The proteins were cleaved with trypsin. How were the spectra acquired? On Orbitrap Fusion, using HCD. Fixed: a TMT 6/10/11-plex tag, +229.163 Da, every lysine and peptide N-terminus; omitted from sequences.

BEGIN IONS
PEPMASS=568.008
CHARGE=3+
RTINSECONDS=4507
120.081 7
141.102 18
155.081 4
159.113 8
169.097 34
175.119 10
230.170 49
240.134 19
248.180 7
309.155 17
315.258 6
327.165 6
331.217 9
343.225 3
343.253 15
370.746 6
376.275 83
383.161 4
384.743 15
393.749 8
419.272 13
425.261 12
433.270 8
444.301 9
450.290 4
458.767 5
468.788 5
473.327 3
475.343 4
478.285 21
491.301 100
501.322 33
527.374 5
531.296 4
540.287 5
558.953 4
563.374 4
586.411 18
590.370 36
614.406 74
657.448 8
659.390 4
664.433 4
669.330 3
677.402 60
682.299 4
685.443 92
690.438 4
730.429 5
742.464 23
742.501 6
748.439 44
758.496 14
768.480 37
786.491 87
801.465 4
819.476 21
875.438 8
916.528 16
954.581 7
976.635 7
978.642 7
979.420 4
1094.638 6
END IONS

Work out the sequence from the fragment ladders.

Precursor m/z = 568.008, charge = 3+, neutral mass = 1701.002 Da.

Stepping through the y ions from the C-terminus, beginning from water plus a proton (19.018):
y1 376.275: +357.257 = K(+229.16)
y2 491.301: +115.026 = D
y3 590.370: +99.069 = V
y4 677.402: +87.032 = S
y5 748.439: +71.037 = A
y6 819.476: +71.037 = A
y7 916.528: +97.052 = P
Delta (MH+ - last y): 785.48 = residues left unassigned

b-ion series, N-terminus onward, starting at 1.007 (a proton):
b1 343.253: +342.246 = L/I with the terminal +229.16
b2 444.301: +101.048 = T
b3 501.322: +57.021 = G
b4 614.406: +113.084 = L/I
b5 685.443: +71.037 = A
b6 786.491: +101.048 = T
b8 954.581: +168.090 = a gap consistent with A + P

Result: LTGLATPAASVDK, 1701.008 Da (calculated). The ladders do not distinguish L from I.

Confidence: 0.99
Explained peaks: 491.301 [y2], 685.443 [b5], 786.491 [b6], 376.275 [y1], 614.406 [b4], 677.402 [y4], 230.170 [tag ion], 748.439 [y5], 768.480 [b6-H2O], 590.370 [y3], 169.097 [int PA], 501.322 [b3], 819.476 [y6], 240.134 [int PAA], 586.411 [a4], 141.102 [int PA-CO], 916.528 [y7], 343.253 [b1], 758.496 [a6], 444.301 [b2], 657.448 [a5], 954.581 [b8], 1094.638 [b10-H2O], 315.258 [a1], 327.165 [int PAAS], 458.767 [y7++], 730.429 [y5-H2O], 801.465 [y6-H2O], 659.390 [y4-H2O], 473.327 [a3]